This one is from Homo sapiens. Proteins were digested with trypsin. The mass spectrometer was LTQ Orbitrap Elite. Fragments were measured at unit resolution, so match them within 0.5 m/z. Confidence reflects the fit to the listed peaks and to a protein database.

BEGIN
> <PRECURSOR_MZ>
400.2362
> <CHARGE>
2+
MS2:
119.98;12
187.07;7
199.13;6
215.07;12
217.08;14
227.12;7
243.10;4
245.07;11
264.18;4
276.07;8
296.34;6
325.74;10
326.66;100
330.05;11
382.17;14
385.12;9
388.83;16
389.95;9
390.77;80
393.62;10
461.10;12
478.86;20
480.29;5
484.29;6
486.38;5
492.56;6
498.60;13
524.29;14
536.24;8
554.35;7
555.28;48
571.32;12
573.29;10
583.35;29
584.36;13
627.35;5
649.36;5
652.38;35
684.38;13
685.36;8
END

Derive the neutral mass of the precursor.
(m/z − 1.00728) × 2 = 798.458 Da.

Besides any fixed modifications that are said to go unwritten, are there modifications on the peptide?
Yes, as follows: a SILAC label on K7.

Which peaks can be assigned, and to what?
{"y2 +LK[+4.0251]": 264.18, "y5 +GAY": 555.28, "y6 +P": 652.38, "y6++": 326.66, "b2 +FP": 245.07, "b5 +GAY": 536.24, "b6 +L": 649.36, "y4-H2O": 480.29, "b2-H2O": 227.12, "a2": 217.08, "precursor-H2O++": 390.77}

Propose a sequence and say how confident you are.
FPGAYLK[+4.0251]
ID confidence: 0.99
Runners-up: none close

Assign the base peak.
At m/z 326.66: y6++, corresponding to the last 6 residues (PGAYLK), charge 2+.

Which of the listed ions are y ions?
y2, y5 and y6.